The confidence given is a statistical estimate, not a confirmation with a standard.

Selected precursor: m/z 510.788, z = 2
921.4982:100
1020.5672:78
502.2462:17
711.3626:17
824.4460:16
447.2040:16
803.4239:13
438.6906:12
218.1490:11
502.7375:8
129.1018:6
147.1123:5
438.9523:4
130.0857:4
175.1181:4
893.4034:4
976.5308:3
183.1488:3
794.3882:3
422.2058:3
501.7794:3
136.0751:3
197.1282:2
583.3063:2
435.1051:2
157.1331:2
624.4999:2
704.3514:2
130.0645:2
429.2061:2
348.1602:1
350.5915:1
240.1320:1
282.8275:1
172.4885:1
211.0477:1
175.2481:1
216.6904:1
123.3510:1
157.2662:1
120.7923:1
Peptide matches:
  VPLQTIEAK, carrying a sodium ion in place of a proton (+21.982 Da) at an undetermined site [very likely]
Precursor neutral mass: 1019.561 Da
Assigned peaks:
- y1-H2O, 129.1018
- y1-NH3, 130.0857
- y1, 147.1123
- b2, 197.1282
- y2, 218.1490
- p-H2O++, 501.7794
- y5, 583.3063
- internal-PLQTIE[Cation:Na], 704.3514
- y6, 711.3626
- b7, 803.4239
- y7, 824.4460
- y8, 921.4982
- p, 1020.5672

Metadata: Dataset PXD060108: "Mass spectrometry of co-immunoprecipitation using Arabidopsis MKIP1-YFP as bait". Sampled organism(s): Arabidopsis thaliana. Co-immunoprecipitation with anti-YFP beads coupled to shotgun proteomics was used to identify proteins bound to the plastid protein MKIP1 in Arabidopsis lines expressing MKIP1-YFP, with untransformed wild-type (Col-0) plants as controls. Three independent experiments with multiple replicate plants were analysed separately. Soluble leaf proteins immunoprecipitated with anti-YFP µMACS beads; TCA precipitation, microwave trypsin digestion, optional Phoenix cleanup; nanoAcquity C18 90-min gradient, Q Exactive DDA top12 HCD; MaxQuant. Sample details: strain: Col-0; extract: anti-YFP co-immunoprecipitate. The digest was prepared with trypsin. The peptides were measured on Q Exactive. The peak lists were processed by MaxQuant, which moves fragments of known charge to their 1+ m/z.